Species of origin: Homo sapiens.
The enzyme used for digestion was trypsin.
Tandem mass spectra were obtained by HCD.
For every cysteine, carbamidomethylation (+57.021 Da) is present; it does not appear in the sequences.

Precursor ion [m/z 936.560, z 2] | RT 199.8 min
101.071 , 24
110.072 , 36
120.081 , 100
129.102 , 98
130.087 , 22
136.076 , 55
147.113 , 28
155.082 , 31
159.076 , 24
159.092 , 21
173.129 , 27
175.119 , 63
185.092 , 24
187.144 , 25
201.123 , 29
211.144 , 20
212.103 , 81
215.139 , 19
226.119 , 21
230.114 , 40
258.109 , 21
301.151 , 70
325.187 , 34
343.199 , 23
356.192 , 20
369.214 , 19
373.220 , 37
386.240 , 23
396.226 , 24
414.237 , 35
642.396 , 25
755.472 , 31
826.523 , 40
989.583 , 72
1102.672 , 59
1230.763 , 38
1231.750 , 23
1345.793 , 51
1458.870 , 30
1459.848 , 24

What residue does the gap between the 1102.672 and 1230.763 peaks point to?
Subtraction gives 128.091, which matches the residue mass of lysine (K) (128.095).

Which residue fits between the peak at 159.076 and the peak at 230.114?
The gap amounts to 71.038; the matching residue is alanine (A) at residue mass 71.037.

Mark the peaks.
212.103  b3-H2O
989.583  y9
301.151  b4
175.119  y1
1102.672  y10
136.076  immonium Y
1345.793  y12
826.523  y8
230.114  b3
1230.763  y11
373.220  y3
414.237  b5
755.472  y7
1458.870  y13
642.396  y6
159.076  b2
396.226  b5-H2O
343.199  SAAL internal
386.240  a5
356.192  y3-NH3

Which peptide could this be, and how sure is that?
ASAALLDKLYALGLVPTR
Certainty: 90%

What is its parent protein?
U3 small nucleolar ribonucleoprotein protein IMP3 (IMP3, Q9NV31), residues 75 to 92.